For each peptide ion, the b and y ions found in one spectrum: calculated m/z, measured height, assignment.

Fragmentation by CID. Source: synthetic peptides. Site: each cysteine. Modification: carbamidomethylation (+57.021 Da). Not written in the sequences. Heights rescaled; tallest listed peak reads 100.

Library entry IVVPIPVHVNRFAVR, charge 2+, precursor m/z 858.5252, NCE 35
274.187	1	y2
312.228	2	b3
345.224	2	y3
409.281	5	b4
428.276	1	b8++
431.256	1	y7++
492.293	9	y4
499.786	2	y8++
522.365	2	b5
549.320	1	y9++
597.846	32	y10++
619.418	1	b6
648.394	4	y5
654.388	4	y11++
686.417	5	b12++
702.915	100	y12++
718.486	3	b7
721.935	5	b13++
752.449	32	y13++
762.437	6	y6
771.469	4	b14++
801.983	13	y14++
861.505	1	y7
954.614	3	b9
998.564	6	y8
1068.656	3	b10
1097.633	2	y9
1194.685	20	y10
1224.758	5	b11
1307.770	2	y11
1371.826	3	b12
1404.822	12	y12
1442.863	3	b13
1503.891	2	y13
1541.932	24	b14

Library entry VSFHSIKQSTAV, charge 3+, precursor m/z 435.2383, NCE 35
187.108	1	b2
189.123	2	y2
236.121	1	b4++
290.171	1	y3
317.182	1	y6++
334.176	1	b3
336.179	2	b6++
377.203	2	y4
400.227	2	b7++
417.240	13	y8++
464.256	1	b8++
471.235	2	b4
485.769	1	y9++
505.262	1	y5
507.772	2	b9++
558.267	11	b5
558.296	11	b10++
559.304	13	y10++
593.814	100	b11++
602.820	16	y11++
633.357	1	y6
671.351	3	b6
746.441	1	y7
799.446	1	b7
833.473	1	y8
970.532	1	y9

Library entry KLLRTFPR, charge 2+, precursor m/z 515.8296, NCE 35
175.119	30	y1
242.186	7	b2
256.189	3	b4++
272.172	13	y2
355.270	11	b3
380.247	100	b6++
395.240	16	y6++
419.240	78	y3
451.782	39	y7++
511.371	2	b4
520.288	5	y4
612.419	11	b5
676.389	11	y5
759.488	10	b6
789.473	10	y6
856.540	15	b7
902.557	10	y7